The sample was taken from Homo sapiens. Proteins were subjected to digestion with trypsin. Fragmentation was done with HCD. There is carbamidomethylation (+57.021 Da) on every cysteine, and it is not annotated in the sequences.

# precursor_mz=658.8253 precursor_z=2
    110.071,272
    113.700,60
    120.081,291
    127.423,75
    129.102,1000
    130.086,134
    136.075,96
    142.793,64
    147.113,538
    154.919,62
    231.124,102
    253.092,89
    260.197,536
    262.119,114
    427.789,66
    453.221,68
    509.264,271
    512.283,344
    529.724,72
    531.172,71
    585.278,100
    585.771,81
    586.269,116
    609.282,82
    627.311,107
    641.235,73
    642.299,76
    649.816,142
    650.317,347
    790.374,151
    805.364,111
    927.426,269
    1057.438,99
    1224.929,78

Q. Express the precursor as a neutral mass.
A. It comes to 1315.636 Da, via (m/z − 1.00728) × 2.

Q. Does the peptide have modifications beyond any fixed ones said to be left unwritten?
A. Yes. On the peptide: deamidation on N6.

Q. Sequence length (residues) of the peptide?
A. 10 amino acid residues.

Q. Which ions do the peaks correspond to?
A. 147.113 is y1, 260.197 is y2, 512.283 is y4, 627.311 is y5, 790.374 is y6, 927.426 is y7, 262.119 is b2, 805.364 is b6, 585.771 is b9 2+, 129.102 is y1-H2O, 130.086 is y1-NH3, 509.264 is b4-H2O, 649.816 is prec-H2O 2+, 253.092 is N(deam)H internal, 110.071 is immonium H, 120.081 is immonium F, 136.075 is immonium Y, 586.269 is b9 2+ M+1

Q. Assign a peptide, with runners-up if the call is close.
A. FNKHYN(deam)HDLK
Reliability: 99%

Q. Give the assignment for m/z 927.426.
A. Identity of m/z 927.426: y7 - the last 7 residues (HYNHDLK), charge 1+.

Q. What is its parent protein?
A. Fibroleukin (FGL2, Q14314), residues 345 to 354.

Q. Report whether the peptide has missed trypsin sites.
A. Cleavage did not occur after K3; the total is 1.

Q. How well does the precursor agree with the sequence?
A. Error in ppm: +3.9 (calculated m/z 658.8227).